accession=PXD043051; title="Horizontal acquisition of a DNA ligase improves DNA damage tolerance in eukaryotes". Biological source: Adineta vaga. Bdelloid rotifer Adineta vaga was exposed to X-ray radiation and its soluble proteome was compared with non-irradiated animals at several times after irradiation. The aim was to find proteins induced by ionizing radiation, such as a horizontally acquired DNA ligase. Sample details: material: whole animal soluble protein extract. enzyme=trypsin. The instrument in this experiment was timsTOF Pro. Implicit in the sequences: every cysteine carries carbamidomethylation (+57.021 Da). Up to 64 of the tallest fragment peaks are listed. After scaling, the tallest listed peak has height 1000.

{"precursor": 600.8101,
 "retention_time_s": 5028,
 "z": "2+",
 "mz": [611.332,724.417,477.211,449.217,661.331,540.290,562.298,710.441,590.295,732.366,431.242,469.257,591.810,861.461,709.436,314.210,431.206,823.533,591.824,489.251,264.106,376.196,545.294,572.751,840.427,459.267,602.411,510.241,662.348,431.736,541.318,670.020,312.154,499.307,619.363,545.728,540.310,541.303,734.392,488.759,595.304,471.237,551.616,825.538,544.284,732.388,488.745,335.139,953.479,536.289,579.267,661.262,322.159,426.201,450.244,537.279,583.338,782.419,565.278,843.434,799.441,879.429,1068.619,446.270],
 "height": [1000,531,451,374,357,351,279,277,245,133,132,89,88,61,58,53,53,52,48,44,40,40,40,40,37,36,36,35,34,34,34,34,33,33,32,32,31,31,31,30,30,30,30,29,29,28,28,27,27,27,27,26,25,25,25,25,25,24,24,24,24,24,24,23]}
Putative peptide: (pyro)-ELDHLAAFFR
Estimated confidence: 80%
Other candidates: something else 20%
Measured neutral mass: 1199.606 Da
Peak annotations:
  312.154 a3
  322.159 b6-H2O^2
  431.242 y7^2
  449.217 a4
  469.257 y3
  477.211 b4
  488.759 y8^2
  536.289 y9-H2O^2
  540.290 y4
  545.294 y9^2
  562.298 a5
  590.295 b5
  591.810 precursor-H2O^2
  611.332 y5
  661.331 b6
  724.417 y6
  732.366 b7
  861.461 y7
  879.429 b8